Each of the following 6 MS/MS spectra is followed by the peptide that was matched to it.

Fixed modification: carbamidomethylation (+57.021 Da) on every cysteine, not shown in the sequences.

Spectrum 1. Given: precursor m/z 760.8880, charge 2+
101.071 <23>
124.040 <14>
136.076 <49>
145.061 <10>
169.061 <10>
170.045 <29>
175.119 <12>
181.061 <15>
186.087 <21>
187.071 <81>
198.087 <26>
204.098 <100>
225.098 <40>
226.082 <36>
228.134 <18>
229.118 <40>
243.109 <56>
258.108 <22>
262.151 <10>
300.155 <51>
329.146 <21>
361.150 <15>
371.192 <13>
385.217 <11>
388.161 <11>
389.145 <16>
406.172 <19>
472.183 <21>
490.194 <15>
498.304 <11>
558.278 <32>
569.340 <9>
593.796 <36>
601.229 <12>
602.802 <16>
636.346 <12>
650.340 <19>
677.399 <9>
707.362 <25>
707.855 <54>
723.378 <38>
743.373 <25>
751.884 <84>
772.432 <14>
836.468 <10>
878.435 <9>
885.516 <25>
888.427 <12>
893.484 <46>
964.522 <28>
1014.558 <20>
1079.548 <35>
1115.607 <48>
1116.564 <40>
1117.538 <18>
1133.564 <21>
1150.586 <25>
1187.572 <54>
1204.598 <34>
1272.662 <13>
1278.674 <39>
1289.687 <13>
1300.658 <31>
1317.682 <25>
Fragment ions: 175.119 -> y1 +R, 262.151 -> y2 +S, 636.346 -> y5 +QFV, 723.378 -> y6 +S, 836.468 -> y7 +I, 893.484 -> y8 +G, 964.522 -> y9 +A, 1079.548 -> y10 +D, 1150.586 -> y11 +A, 229.118 -> b2 +ID, 300.155 -> b3 +A, 371.192 -> b4 +A, 1133.564 -> y11-17, 1204.598 -> y12-17, 602.802 -> y12-17(2+), 751.884 -> precursor-18(2+), 258.108 -> internal DAA, 329.146 -> internal DAAA, 101.071 -> imm. Q
Peptide call: IDAAADAGISQFVSR (99%)
Precursor mass error: -1.1 ppm | Backbone bonds with an ion: 11 of 14 | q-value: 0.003 | Observed mass: 1519.761 Da | Order taken from the database: I1-D2, Q11-V13
Probable co-eluting peptide: QNYTELRIDAINA/2 at m/z 760.89, with 204.098 -> y2, 243.109 -> b2, 406.172 -> b3, 772.432 -> y7, 885.516 -> y8, 1014.558 -> y9, 1115.607 -> y10, 1278.674 -> y11, 1317.682 -> b11

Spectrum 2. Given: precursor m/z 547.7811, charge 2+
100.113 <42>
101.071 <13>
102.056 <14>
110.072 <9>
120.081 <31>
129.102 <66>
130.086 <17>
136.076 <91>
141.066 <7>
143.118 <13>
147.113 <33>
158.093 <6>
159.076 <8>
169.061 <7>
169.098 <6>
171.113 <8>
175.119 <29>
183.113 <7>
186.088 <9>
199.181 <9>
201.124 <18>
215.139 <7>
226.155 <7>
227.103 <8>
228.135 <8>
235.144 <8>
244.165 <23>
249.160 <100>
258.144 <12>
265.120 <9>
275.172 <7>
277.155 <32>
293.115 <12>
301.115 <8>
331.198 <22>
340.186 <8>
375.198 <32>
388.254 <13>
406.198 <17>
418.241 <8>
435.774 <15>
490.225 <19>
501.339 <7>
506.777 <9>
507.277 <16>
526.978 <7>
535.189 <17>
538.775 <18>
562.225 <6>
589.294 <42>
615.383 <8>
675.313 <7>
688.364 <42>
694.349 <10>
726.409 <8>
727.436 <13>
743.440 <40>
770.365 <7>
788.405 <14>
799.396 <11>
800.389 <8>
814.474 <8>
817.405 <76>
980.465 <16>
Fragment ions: 175.119 -> y1 +R, 375.198 -> y3 +AE, 490.225 -> y4 +D, 589.294 -> y5 +V, 688.364 -> y6 +V, 817.405 -> y7 +E, 980.465 -> y8 +Y, 277.155 -> b2 +LY, 406.198 -> b3 +E, 158.093 -> y1-17, 799.396 -> y7-18, 249.160 -> a2, 265.120 -> internal YE-28, 293.115 -> internal YE, 102.056 -> imm. E, 136.076 -> imm. Y
Peptide call: LYEVVDAER as its M+1 isotope (99%)
Backbone bonds with an ion: 7 of 8 | Observed mass: 1093.548 Da (M+1 peak) | Order taken from the database: A7-E8

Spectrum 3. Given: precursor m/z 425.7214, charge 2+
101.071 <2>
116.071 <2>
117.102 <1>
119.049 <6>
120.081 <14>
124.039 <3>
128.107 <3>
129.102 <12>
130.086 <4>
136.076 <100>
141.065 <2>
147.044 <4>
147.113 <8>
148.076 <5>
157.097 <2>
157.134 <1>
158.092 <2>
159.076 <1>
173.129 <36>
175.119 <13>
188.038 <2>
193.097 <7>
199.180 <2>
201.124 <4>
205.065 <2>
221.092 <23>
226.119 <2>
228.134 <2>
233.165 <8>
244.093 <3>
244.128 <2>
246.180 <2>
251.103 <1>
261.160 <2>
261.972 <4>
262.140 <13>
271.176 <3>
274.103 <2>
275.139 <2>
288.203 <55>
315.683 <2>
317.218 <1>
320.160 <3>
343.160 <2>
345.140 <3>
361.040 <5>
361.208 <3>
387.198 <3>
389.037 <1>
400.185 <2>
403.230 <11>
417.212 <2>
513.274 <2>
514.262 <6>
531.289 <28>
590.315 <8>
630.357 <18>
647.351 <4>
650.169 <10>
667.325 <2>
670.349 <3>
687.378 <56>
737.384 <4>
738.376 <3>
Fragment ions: 175.119 -> y1 +R, 288.203 -> y2 +L, 403.230 -> y3 +D, 531.289 -> y4 +Q, 630.357 -> y5 +V, 315.683 -> y5(2+), 687.378 -> y6 +G, 221.092 -> b2 +YG, 320.160 -> b3 +V, 158.092 -> y1-17, 271.176 -> y2-17, 513.274 -> y4-18, 514.262 -> y4-17, 670.349 -> y6-17, 193.097 -> a2, 417.212 -> precursor-17(2+), 129.102 -> internal GV-28, 157.097 -> internal GV, 228.134 -> internal VQ, 244.093 -> internal QD, 343.160 -> internal VQD, 400.185 -> internal GVQD, 101.071 -> imm. Q, 136.076 -> imm. Y
Peptide call: YGVQDLR (90%)
Precursor mass error: -7.3 ppm | Backbone bonds with an ion: 6 of 6 | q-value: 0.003 | Observed mass: 849.428 Da | Order taken from the database: none

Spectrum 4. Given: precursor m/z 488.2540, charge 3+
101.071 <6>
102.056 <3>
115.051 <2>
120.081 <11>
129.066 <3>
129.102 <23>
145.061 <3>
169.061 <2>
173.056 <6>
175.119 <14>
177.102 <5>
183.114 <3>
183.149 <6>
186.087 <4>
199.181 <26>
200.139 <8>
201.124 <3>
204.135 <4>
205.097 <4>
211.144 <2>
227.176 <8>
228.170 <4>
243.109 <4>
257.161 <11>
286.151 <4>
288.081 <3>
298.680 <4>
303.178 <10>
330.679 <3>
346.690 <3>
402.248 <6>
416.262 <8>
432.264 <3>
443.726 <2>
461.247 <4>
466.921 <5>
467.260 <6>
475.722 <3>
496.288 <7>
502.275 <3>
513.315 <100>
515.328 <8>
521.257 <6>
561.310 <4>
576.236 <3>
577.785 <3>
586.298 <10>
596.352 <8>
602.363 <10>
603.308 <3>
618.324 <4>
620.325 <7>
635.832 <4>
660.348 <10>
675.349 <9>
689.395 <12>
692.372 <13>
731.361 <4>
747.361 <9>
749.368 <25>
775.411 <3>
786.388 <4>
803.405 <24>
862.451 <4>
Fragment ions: 175.119 -> y1 +R, 303.178 -> y2 +Q, 416.262 -> y3 +L, 513.315 -> y4 +P, 257.161 -> y4(2+), 660.348 -> y5 +M[Oxidation], 330.679 -> y5(2+), 228.170 -> b2 +KV, 432.264 -> b4 +GF, 618.324 -> b6 +EG, 675.349 -> b7 +G, 803.405 -> b8 +Q, 475.722 -> b9(2+) +M[Oxidation], 286.151 -> y2-17, 496.288 -> y4-17, 596.352 -> y5-64, 298.680 -> y5-64(2+), 211.144 -> b2-17, 775.411 -> a8, 466.921 -> precursor-64(3+), 115.051 -> internal GG, 177.102 -> internal GF-28, 186.087 -> internal GQ, 205.097 -> internal GF, 243.109 -> internal GGQ, 101.071 -> imm. Q, 102.056 -> imm. E, 120.081 -> imm. F, 467.260 -> precursor-64(3+) iso1
Peptide call: KVGFEGGQM[Oxidation]PLQR (99%)
Precursor mass error: +0.2 ppm | Backbone bonds with an ion: 9 of 12 | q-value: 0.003 | Observed mass: 1461.740 Da | Order taken from the database: K1-V2, G3-F4, E5-G6

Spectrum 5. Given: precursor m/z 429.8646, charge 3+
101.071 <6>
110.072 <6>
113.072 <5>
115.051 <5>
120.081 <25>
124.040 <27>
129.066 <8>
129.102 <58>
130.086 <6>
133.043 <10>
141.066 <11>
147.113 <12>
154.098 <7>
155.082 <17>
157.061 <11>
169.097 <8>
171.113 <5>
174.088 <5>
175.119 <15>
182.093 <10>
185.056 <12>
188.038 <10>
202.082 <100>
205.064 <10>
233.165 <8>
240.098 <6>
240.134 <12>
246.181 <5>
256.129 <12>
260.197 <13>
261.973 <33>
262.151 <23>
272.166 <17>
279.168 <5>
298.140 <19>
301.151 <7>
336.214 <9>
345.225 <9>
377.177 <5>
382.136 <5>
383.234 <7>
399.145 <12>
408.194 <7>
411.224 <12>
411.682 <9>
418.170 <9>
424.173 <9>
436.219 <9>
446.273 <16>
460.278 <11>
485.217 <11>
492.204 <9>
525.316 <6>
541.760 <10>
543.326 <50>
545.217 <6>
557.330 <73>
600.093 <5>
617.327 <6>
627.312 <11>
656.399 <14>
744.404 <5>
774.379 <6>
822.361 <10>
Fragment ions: 175.119 -> y1 +R, 262.151 -> y2 +S, 377.177 -> y3 +D, 492.204 -> y4 +D, 822.361 -> y7 +SDK, 411.682 -> y7(2+), 485.217 -> y8(2+) +F, 541.760 -> y9(2+) +L, 205.064 -> b2 +GM[Oxidation], 141.066 -> b2-64, 408.194 -> precursor-64(3+), 120.081 -> imm. F
Peptide call: GM[Oxidation]LFSDKDDSR as its M+1 isotope (85%); something else (15%)
Backbone bonds with an ion: 7 of 10 | Observed mass: 1286.572 Da (M+1 peak) | Order taken from the database: G1-M2, S5-K7

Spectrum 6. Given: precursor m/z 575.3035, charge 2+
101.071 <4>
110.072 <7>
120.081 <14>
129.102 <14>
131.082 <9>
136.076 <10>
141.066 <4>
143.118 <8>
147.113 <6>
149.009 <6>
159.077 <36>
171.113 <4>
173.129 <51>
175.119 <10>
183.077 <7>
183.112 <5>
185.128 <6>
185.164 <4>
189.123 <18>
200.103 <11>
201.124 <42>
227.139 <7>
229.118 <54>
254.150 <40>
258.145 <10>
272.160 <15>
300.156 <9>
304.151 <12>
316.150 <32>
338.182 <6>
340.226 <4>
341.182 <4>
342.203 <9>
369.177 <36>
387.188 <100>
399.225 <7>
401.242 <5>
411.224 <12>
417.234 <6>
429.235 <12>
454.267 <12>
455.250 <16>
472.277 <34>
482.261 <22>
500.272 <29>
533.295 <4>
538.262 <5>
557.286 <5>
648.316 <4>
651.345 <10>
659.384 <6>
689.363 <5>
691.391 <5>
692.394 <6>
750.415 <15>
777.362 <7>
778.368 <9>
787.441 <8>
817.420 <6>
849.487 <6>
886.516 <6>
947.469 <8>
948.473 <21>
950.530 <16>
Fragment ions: 147.113 -> y1 +K, 533.295 -> y5, 648.316 -> y6 +D, 777.362 -> y7 +E, 947.469 -> y9 +GI, 201.124 -> b2 +SL, 258.145 -> b3 +G, 500.272 -> b5 +IE, 129.102 -> y1-18, 316.150 -> y6-17(2+), 183.112 -> b2-18, 482.261 -> b5-18, 173.129 -> a2, 472.277 -> a5, 300.156 -> internal GIE, 387.188 -> internal GDLT, 778.368 -> y7 iso1, 948.473 -> y9 iso1
Peptide call: SLGIEDGDLTK as its M+2 isotope (90%)
Backbone bonds with an ion: 6 of 10 | Observed mass: 1148.592 Da (M+2 peak) | Order taken from the database: S1-L2, G7-T10

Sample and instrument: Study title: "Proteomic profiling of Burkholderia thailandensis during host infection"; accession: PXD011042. Species in the dataset: Homo sapiens and Burkholderia thailandensis. The study applies BONCAT labelling (azidonorleucine incorporated through an engineered methionyl-tRNA synthetase, then biotin click chemistry and streptavidin enrichment) to Burkholderia thailandensis. It profiles the bacterial proteome during infection of A549 human lung epithelial cells and compares it with bacterial monoculture in LB. Input lysates and enriched eluates were analysed, with three biological replicates per condition for the quantitative comparison. Conditions of this sample: extract: total lysate (input); fraction: gel band 10. The protease here was trypsin. For these measurements the instrument was Q Exactive.